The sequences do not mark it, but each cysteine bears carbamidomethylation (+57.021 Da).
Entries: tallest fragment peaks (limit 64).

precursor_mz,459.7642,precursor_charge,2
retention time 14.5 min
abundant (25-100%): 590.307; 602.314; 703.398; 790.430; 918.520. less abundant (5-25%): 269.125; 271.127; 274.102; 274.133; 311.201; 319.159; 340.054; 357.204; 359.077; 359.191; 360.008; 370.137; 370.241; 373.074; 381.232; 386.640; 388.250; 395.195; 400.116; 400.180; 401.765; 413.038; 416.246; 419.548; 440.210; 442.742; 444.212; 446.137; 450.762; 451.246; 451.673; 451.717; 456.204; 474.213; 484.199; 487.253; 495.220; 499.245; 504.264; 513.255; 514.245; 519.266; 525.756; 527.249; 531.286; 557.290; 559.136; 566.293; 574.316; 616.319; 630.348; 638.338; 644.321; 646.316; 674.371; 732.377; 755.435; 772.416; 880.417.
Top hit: KSISDAAVK (99%)
Modified residues: none
Precursor mass error: -4.7 ppm
Bond coverage: 7 of 8
From protein: DNA-binding protein HU (CCNA_02416, A0A0H3CAE3)
Protein positions: 31-39
Protein's organism: Caulobacter vibrioides
Precursor neutral mass: 917.514 Da
Cleavage: one end was not made by the enzyme
Order not shown by the fragments: A7-V8
Annotated peaks:
- 274.102: int. SDA
- 370.241: y4-H2O
- 388.250: y4
- 416.246: b4
- 450.762: precursor-H2O++
- 451.246: precursor-NH3++
- 514.245: b5-NH3
- 531.286: b5
- 574.316: a6
- 590.307: y6
- 602.314: b6
- 703.398: y7
- 772.416: b8
- 790.430: y8
- 918.520: precursor

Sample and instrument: Species of origin: Caulobacter vibrioides NA1000. Sample conditions: strain: NA1000; medium: PYE. Cleavage enzyme: trypsin. Data were collected on timsTOF Pro.